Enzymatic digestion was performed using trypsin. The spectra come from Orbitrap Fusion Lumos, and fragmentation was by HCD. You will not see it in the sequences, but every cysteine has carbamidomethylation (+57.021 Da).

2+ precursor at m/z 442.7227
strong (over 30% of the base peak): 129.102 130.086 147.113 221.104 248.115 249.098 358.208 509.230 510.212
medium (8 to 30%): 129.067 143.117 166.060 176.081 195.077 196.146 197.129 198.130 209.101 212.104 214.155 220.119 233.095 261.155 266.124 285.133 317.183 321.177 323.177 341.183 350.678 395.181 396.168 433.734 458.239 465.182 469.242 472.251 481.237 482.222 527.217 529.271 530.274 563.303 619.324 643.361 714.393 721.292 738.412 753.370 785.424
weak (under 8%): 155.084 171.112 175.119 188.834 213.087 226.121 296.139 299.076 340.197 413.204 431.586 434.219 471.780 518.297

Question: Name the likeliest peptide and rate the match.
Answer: QHFNPNK 99%

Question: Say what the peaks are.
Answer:
- 129.102: y_1-18
- 249.098: b_2-17
- 358.208: y_3
- 509.230: b_4-18
- 510.212: b_4-17
- 147.113: y_1
- 248.115: b_2-18
- 130.086: y_1-17
- 396.168: b_3-17
- 341.183: y_3-17
- 261.155: y_2
- 472.251: y_4
- 619.324: y_5
- 395.181: b_3-18
- 266.124: b_2
- 340.197: y_3-18

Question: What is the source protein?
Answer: Cytochrome P450 20A1 (Cyp20a1, Q8BKE6), residues 89 to 95.

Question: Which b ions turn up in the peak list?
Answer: b2.